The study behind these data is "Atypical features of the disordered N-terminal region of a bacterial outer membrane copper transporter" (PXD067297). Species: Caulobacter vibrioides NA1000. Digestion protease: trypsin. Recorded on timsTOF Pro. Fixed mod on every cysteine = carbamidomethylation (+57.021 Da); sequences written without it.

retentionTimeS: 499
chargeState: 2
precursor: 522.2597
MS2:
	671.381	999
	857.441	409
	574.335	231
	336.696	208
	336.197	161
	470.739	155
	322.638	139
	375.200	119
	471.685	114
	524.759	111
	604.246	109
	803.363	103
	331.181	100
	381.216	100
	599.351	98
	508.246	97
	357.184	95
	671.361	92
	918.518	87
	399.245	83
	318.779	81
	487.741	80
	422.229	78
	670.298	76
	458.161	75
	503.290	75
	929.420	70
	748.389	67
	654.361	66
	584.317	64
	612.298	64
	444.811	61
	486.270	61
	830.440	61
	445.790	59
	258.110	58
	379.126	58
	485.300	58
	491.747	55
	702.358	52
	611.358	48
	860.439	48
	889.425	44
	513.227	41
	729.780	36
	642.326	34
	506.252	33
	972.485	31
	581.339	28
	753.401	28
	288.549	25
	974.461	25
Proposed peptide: ADADPAKAER (0.99)
Modifications: none
Cleavages seen: 7 of 9
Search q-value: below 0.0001
From protein: Putative GTPase CC_2483 (CC_2483, P37895)
Position in protein: 202-211
Organism: Caulobacter vibrioides
Peak identities:
375.200,y3
503.290,y4
574.335,y5
671.381,y6
336.197,y6^2+
857.441,y8
972.485,y9
258.110,b3
357.184,y3-H2O
486.270,y4-NH3
654.361,y6-NH3